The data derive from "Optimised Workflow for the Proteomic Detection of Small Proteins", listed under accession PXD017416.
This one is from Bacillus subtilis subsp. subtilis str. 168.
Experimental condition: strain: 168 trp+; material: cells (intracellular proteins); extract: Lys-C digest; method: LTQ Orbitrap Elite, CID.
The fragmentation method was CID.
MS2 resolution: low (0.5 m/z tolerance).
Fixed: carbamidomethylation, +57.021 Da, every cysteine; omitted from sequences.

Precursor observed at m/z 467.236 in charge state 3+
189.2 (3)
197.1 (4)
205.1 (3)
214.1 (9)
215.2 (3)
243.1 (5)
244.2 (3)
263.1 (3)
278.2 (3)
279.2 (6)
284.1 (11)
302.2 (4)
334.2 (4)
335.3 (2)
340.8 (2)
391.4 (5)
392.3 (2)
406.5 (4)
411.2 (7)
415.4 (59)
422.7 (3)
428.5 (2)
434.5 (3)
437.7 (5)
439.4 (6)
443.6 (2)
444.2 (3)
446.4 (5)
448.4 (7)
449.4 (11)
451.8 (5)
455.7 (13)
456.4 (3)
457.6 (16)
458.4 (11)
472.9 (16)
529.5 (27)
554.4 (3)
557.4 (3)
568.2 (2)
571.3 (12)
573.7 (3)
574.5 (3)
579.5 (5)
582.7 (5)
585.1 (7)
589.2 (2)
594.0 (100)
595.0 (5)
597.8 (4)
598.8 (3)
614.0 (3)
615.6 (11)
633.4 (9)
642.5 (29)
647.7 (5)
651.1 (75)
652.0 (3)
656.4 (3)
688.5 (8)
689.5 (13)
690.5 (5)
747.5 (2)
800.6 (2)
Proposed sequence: VNELDERIGHFA
Reliability: 99%
Elemental formula: C61H94N18O20
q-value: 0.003
Protein match: Septum site-determining protein DivIVA (divIVA, P71021)
Residues: 50-61
Taxon: Bacillus subtilis
Neutral mass: 1398.686 Da
Stretches of unproven order: E6-A12
Labelled peaks: {"b2": 214.1, "y7²⁺": 415.4, "y8²⁺": 472.9, "y9²⁺": 529.5, "b5": 571.3, "y10²⁺": 594.0, "y11²⁺": 651.1}